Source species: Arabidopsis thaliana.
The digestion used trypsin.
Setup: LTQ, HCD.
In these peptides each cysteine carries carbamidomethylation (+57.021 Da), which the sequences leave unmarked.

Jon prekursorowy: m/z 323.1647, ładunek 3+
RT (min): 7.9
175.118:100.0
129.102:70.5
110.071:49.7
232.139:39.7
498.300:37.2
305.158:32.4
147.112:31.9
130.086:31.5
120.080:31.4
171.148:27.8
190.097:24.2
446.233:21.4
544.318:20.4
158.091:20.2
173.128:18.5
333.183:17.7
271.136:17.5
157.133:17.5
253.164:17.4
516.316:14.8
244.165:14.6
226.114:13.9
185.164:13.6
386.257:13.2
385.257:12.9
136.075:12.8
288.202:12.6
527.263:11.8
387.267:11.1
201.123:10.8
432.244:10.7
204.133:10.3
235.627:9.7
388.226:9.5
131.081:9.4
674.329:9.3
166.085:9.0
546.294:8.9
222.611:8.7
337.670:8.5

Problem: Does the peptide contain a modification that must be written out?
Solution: No, there is none to report.

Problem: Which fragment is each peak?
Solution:
mz,ion
175.118,y1
333.183,y3
235.627,y4²⁺
527.263,y5
674.329,y6
337.670,y6²⁺
271.136,y7³⁺
158.091,y1-NH3
129.102,a2
110.071,H immonium
120.080,F immonium

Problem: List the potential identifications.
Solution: GVHFGHGTR, probability 90%